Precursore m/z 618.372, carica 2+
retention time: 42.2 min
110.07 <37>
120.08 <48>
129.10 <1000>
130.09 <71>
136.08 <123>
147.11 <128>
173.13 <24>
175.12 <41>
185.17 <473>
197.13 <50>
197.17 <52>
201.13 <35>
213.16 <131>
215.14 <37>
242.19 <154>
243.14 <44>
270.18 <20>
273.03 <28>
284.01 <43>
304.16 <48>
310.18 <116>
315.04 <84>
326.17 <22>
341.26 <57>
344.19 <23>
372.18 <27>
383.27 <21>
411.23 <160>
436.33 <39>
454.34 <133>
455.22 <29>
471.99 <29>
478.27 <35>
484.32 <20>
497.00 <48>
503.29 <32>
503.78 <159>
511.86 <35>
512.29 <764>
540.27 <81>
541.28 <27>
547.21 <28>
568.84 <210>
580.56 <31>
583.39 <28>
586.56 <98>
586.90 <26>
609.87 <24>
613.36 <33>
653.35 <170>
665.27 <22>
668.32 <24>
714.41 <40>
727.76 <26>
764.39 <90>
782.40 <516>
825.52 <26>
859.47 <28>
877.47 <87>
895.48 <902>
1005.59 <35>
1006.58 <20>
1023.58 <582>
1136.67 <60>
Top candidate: VLKIELETYK (99%)
Modified residues: none
Calculated monoisotopic mass: 1234.7173 Da
Matched intensity: 85%
Bond coverage: 9 of 9
Protein match: Coiled-coil domain-containing protein 6 (CCDC6, Q16204)
Protein positions: 72-81
Observed mass: 1234.729 Da
Ions assigned: 147.11 -> y1 | 310.18 -> y2 | 411.23 -> y3 | 540.27 -> y4 | 653.35 -> y5 | 782.40 -> y6 | 895.48 -> y7 | 1023.58 -> y8 | 512.29 -> y8++ | 1136.67 -> y9 | 568.84 -> y9++ | 213.16 -> b2 | 341.26 -> b3 | 454.34 -> b4 | 583.39 -> b5 | 825.52 -> b7 | 129.10 -> y1-H2O | 130.09 -> y1-NH3 | 764.39 -> y6-H2O | 877.47 -> y7-H2O | 503.29 -> y8-H2O++ | 503.78 -> y8-NH3++ | 436.33 -> b4-H2O | 185.17 -> a2 | 215.14 -> internal IE-CO | 242.19 -> internal LK | 243.14 -> internal IE | 326.17 -> internal LET-H2O | 344.19 -> internal LET | 372.18 -> internal ELE | 484.32 -> internal LKIE | 136.08 -> Y immonium

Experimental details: The sample material stems from Homo sapiens. Digestion: trypsin. Fragmented using HCD.